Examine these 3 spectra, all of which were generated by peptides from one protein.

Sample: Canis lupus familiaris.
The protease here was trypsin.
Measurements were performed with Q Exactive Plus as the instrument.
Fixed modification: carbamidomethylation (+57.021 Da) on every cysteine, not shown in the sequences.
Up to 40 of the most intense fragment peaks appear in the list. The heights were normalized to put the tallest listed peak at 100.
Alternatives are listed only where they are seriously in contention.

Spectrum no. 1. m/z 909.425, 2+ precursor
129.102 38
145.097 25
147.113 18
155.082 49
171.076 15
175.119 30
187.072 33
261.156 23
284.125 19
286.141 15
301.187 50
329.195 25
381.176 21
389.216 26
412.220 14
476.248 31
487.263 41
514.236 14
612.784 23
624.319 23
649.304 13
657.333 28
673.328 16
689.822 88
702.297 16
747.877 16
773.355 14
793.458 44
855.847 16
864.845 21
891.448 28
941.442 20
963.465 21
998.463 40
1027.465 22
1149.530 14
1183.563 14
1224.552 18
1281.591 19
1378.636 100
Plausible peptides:
1. GPVGEPGPEGPAGNDGTPGR, probability 99%
Annotation:
* 155.082 = b2
* 175.119 = y1
* 187.072 = int. GE
* 284.125 = int. GEP
* 286.141 = int. VGE
* 329.195 = y3
* 381.176 = int. EPGP
* 487.263 = y5
* 612.784 = y13^2
* 673.328 = b8-H2O
* 689.822 = y15^2
* 773.355 = y8
* 941.442 = y10
* 998.463 = y11
* 1224.552 = y13
* 1281.591 = y14
* 1378.636 = y15

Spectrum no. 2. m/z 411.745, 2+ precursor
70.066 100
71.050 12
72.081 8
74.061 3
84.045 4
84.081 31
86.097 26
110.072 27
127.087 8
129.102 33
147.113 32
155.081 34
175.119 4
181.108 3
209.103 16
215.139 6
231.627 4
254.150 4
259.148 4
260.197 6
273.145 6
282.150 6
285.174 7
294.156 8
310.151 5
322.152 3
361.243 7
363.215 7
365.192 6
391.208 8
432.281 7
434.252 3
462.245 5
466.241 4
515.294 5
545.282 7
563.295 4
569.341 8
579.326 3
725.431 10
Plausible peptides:
1. PGVHATLK, probability 99%
Annotation:
* 70.066 = imm P
* 72.081 = imm V
* 74.061 = imm T
* 84.081 = imm K-NH3
* 86.097 = imm L/I
* 110.072 = imm H
* 127.087 = a2
* 129.102 = y1-H2O
* 147.113 = y1
* 155.081 = b2
* 181.108 = int. HA-CO
* 209.103 = int. HA
* 215.139 = int. TL
* 231.627 = b5^2
* 254.150 = b3
* 260.197 = y2
* 273.145 = b6-H2O^2
* 282.150 = b6^2
* 285.174 = y5^2
* 294.156 = int. GVH
* 310.151 = int. HAT
* 361.243 = y3
* 363.215 = y7^2
* 365.192 = int. GVHA
* 391.208 = b4
* 432.281 = y4
* 434.252 = a5
* 462.245 = b5
* 545.282 = b6-H2O
* 563.295 = b6
* 569.341 = y5
* 725.431 = y7

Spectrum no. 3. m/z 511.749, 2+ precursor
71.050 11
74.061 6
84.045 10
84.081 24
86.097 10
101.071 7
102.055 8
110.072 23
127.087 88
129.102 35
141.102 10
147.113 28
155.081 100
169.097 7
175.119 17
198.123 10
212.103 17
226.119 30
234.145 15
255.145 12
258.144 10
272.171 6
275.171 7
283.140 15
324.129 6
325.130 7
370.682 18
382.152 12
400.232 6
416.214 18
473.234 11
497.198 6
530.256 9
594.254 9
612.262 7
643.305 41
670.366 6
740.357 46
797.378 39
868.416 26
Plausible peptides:
1. GPAGPP(+15.99)GGPGDK, probability 90%
Annotation:
* 84.081 = imm K-NH3
* 127.087 = a2
* 129.102 = y1-H2O
* 141.102 = int. PA-CO
* 147.113 = y1
* 155.081 = b2
* 169.097 = int. PA
* 198.123 = a3
* 212.103 = int. GGP
* 226.119 = b3
* 255.145 = a4
* 283.140 = b4
* 370.682 = y8^2
* 416.214 = y4
* 473.234 = y5
* 497.198 = int. P(+15.99)GGPGD
* 530.256 = y6
* 643.305 = y7
* 740.357 = y8
* 797.378 = y9
* 868.416 = y10

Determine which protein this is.
Collagen type V alpha 2 chain (COL5A2, A0A8C0N620).

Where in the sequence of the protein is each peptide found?
GPAGPPGGPGDK (957-968), GPVGEPGPEGPAGNDGTPGR (1041-1060), PGVHATLK (1266-1273).

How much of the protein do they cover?
Coverage: 40 of 1499 residues, 3%.